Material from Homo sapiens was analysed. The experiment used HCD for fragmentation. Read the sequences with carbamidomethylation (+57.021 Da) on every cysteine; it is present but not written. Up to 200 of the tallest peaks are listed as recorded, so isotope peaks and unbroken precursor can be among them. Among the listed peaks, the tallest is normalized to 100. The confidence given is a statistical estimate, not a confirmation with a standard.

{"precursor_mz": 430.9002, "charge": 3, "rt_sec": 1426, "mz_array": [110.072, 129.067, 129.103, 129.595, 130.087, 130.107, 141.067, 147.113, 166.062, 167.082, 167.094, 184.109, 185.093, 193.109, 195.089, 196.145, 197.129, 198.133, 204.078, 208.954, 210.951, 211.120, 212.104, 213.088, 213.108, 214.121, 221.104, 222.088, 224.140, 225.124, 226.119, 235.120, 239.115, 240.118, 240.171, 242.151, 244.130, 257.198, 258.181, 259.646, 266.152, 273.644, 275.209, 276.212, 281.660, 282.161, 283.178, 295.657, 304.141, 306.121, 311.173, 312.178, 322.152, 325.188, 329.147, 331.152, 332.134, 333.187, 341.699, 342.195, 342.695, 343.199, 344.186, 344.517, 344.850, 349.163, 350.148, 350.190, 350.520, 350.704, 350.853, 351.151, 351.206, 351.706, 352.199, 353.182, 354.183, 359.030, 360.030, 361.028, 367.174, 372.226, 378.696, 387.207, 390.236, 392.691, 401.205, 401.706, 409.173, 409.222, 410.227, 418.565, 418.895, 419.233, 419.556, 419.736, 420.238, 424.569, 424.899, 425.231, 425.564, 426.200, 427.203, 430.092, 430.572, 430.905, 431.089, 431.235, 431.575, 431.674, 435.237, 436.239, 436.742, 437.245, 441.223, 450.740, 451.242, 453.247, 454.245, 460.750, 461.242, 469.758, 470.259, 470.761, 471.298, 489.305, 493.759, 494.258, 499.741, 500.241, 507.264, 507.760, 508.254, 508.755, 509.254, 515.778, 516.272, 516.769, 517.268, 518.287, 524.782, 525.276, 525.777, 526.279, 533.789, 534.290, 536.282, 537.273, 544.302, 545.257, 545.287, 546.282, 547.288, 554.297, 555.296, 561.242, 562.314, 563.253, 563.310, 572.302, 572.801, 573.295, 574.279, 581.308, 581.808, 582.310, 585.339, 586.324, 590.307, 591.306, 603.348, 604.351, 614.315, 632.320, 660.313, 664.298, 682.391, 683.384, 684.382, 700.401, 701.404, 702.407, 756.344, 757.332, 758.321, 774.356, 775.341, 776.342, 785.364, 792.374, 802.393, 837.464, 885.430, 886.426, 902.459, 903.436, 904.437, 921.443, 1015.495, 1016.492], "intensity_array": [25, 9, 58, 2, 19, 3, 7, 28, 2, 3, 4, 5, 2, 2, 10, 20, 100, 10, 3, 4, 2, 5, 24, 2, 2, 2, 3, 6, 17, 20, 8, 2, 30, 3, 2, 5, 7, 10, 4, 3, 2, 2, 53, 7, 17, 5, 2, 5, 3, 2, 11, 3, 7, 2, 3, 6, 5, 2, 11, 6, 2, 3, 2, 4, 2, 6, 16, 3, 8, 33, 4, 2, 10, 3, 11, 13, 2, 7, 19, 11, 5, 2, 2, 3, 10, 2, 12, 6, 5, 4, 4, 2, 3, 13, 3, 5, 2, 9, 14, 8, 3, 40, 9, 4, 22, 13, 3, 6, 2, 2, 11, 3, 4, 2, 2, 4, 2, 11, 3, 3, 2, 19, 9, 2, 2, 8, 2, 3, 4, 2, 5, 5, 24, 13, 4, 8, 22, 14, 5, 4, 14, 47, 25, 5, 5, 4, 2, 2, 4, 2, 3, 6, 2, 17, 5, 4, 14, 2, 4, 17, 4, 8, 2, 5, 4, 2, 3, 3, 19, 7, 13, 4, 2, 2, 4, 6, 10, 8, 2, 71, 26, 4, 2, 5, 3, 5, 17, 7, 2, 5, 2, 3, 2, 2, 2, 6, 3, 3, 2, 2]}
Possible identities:
- [Gln->pyro-Glu]-QLQTHPNVDKK - secure, 99%
Precursor error: +4.6 ppm | Cleavages seen: 9 of 10 | Source protein: Coatomer subunit delta (ARCN1, P48444) | Location: 326-336 | Neutral mass: 1289.679 Da | Residues the ladder does not order: Q1-L2
Fragment assignments:
  110.072 immonium H
  129.103 y1-H2O
  129.595 y2-NH3++
  130.087 y1-NH3
  130.107 y1-H2O 13C
  147.113 y1
  184.109 PN-CO internal
  197.129 a2
  198.133 a2 13C
  211.120 TH-CO internal
  212.104 PN internal
  213.108 PN internal 13C
  214.121 NV internal
  221.104 TH-H2O internal
  225.124 b2
  235.120 HP internal
  239.115 TH internal
  240.118 TH internal 13C
  242.151 LQ internal
  244.130 DK internal
  257.198 y2-H2O
  258.181 y2-NH3
  275.209 y2
  276.212 y2 13C
  311.173 PNV internal
  312.178 PNV internal 13C
  325.188 a3
  329.147 NVD internal
  341.699 y6-H2O++
  342.195 y6-NH3++
  342.695 y6-NH3++ 13C
  343.199 LQT internal
  349.163 HPN internal
  350.704 y6++
  351.206 y6++ 13C
  351.706 y6++ 13C2
  353.182 b3
  354.183 b3 13C
  367.174 QTH internal
  372.226 y3-H2O
  390.236 y3
  392.691 b7-H2O++
  419.233 y7++
  419.736 y7++ 13C
  420.238 y7++ 13C2
  424.899 p-H2O+++
  425.231 p-H2O+++ 13C
  425.564 p-H2O+++ 13C2
  426.200 PNVD internal
  427.203 PNVD internal 13C
  460.750 y8-H2O++
  461.242 y8-NH3++
  469.758 y8++
  470.259 y8++ 13C
  470.761 y8++ 13C2
  471.298 y4-H2O
  489.305 y4
  499.741 b9-H2O++
  500.241 b9-H2O++ 13C
  524.782 y9-H2O++
  525.276 y9-NH3++
  525.777 y9-NH3++ 13C
  526.279 y9-NH3++ 13C2
  533.789 y9++
  534.290 y9++ 13C
  554.297 PNVDK internal
  555.296 PNVDK internal 13C
  585.339 y5-H2O
  586.324 y5-NH3
  603.348 y5
  604.351 y5 13C
  682.391 y6-H2O
  700.401 y6
  701.404 y6 13C
  702.407 y6 13C2
  785.364 b7-NH3
  802.393 b7
  837.464 y7